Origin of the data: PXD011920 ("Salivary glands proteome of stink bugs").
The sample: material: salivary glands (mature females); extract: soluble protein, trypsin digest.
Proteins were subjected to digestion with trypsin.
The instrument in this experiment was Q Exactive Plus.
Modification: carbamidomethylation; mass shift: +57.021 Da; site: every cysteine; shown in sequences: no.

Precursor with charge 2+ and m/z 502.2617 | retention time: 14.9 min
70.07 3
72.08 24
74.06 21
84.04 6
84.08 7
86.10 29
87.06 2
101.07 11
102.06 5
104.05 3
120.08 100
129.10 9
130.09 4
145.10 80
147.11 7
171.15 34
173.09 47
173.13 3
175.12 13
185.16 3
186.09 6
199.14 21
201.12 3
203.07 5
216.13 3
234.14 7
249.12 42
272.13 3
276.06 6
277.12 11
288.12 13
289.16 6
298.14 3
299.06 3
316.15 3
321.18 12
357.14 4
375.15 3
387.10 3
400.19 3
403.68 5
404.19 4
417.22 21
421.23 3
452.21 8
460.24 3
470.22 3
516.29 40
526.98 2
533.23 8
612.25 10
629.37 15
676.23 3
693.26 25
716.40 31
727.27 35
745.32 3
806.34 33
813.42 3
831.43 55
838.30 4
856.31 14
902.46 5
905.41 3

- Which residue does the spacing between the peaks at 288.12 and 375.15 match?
  The gap comes to 87.03. The residue that fits is serine (S), residue mass 87.03.

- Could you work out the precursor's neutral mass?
  Applying (m/z − 1.00728) × 2 yields 1002.509 Da.

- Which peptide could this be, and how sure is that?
    TADSLVQNR, 99%

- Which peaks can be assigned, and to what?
  72.08 [imm. V]; 74.06 [a1]; 84.04 [imm. Q-NH3]; 86.10 [imm. L/I]; 87.06 [imm. N]; 101.07 [imm. Q]; 145.10 [a2]; 173.09 [b2]; 173.13 [int. SL-CO]; 175.12 [y1]; 201.12 [int. SL]; 203.07 [int. DS]; 272.13 [y2-NH3]; 288.12 [b3]; 289.16 [y2]; 298.14 [int. DSL-H2O]; 316.15 [int. DSL]; 357.14 [b4-H2O]; 375.15 [b4]; 400.19 [y3-NH3]; 417.22 [y3]; 470.22 [b5-H2O]; 516.29 [y4]; 629.37 [y5]; 716.40 [y6]; 813.42 [y7-H2O]; 831.43 [y7]; 902.46 [y8]